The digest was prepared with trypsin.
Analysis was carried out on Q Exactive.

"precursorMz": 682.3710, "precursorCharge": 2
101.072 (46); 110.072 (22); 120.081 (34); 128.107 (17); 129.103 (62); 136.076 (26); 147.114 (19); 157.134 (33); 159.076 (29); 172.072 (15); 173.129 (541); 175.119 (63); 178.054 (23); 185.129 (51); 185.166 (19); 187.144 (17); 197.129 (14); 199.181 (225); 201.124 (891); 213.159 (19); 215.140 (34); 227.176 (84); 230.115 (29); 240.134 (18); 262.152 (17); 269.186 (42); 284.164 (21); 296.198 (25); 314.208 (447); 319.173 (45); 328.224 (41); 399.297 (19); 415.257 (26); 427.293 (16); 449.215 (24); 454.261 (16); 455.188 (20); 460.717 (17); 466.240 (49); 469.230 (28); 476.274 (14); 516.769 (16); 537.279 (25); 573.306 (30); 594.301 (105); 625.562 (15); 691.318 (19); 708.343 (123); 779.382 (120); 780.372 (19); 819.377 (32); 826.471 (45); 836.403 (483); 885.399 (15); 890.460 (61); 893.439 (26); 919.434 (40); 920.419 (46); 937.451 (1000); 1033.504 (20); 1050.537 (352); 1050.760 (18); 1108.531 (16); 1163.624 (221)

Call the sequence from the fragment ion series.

The precursor at m/z 682.3710, charge 2+, has a neutral mass of 1362.727 Da.

From a start of water plus a proton (19.018), the y ions read from the C-terminal end:
y1 175.119: +156.101 = R
y2 262.152: +87.033 = S
y3 319.173: +57.021 = G
y4 466.240: +147.067 = F
y5 537.279: +71.039 = A
y6 594.301: +57.022 = G
y7 708.343: +114.042 = N
y8 779.382: +71.039 = A
y9 836.403: +57.021 = G
y10 937.451: +101.048 = T
y11 1050.537: +113.086 = L/I
y12 1163.624: +113.087 = L/I
Step from the final y ion to the whole peptide (MH+): 200.11 = a gap, perhaps L/I + S, or T + V

b ions read from the N-terminal end; the starting point is a proton (1.007):
b2 201.124: +200.117 = a gap, perhaps L/I + S, or T + V
b3 314.208: +113.084 = L/I
b4 427.293: +113.085 = L/I

Together the steps give {200.117}LLTGANGAFGSR, with each open stretch written as its mass. I and L are not distinguished.

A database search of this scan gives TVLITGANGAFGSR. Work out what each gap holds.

- TV: calculated 200.116, observed 200.117
Peptide mass: 1362.726 Da (calculated).

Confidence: confident, 99%
Marked peaks: 175.119 [y1], 262.152 [y2], 319.173 [y3], 466.240 [y4], 537.279 [y5], 594.301 [y6], 708.343 [y7], 779.382 [y8], 836.403 [y9], 937.451 [y10], 469.230 [y10++], 1050.537 [y11], 1163.624 [y12], 201.124 [b2], 314.208 [b3], 427.293 [b4], 449.215 [y4-NH3], 691.318 [y7-NH3], 819.377 [y9-NH3], 919.434 [y10-H2O], 920.419 [y10-NH3], 460.717 [y10-NH3++], 1033.504 [y11-NH3], 516.769 [y11-H2O++], 573.306 [y12-H2O++], 296.198 [b3-H2O], 173.129 [a2], 399.297 [a4], 159.076 [internal TG], 172.072 [internal NG], 185.166 [internal VL-CO], 187.144 [internal IT-CO], 197.129 [internal IT-H2O], 199.181 [internal LI-CO], 213.159 [internal VL], 215.140 [internal IT], 227.176 [internal LI], 230.115 [internal TGA], 328.224 [internal LIT], 120.081 [immonium F]